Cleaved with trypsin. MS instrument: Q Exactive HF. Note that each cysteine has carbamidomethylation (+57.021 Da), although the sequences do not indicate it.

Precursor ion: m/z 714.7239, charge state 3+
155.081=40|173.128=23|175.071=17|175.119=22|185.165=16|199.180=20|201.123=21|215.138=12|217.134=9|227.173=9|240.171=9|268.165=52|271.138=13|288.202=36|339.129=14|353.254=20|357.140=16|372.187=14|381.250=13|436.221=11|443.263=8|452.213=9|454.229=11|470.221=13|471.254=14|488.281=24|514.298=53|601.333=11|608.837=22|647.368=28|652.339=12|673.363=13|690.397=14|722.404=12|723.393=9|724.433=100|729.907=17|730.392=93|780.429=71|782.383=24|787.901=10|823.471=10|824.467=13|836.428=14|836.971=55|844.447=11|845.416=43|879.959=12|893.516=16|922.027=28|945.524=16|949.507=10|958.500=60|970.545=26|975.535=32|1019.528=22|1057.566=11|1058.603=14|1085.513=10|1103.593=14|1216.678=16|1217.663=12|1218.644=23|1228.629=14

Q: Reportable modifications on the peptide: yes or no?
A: No, nothing to report.

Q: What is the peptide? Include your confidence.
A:
  DSPGLITLELQHNPLPEIR, secure

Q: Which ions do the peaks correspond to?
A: {"internal PG": 155.081, "a2": 175.071, "y1": 175.119, "internal LI-CO": 199.180, "internal IT": 215.138, "internal LI": 227.173, "internal PGL": 268.165, "y2": 288.202, "b4-H2O": 339.129, "b4": 357.140, "internal PGLI": 381.250, "b5-H2O": 452.213, "b5": 470.221, "y4": 514.298, "y10(2+)": 608.837, "y17(3+)": 647.368, "y11(2+)": 673.363, "y6": 724.433, "y12(2+)": 729.907, "y13(2+)": 780.429, "y14(2+)": 836.971, "y15(2+)": 893.516, "y16(2+)": 922.027, "y8-NH3": 958.500, "y17(2+)": 970.545, "y8": 975.535, "y9": 1103.593, "y10": 1216.678}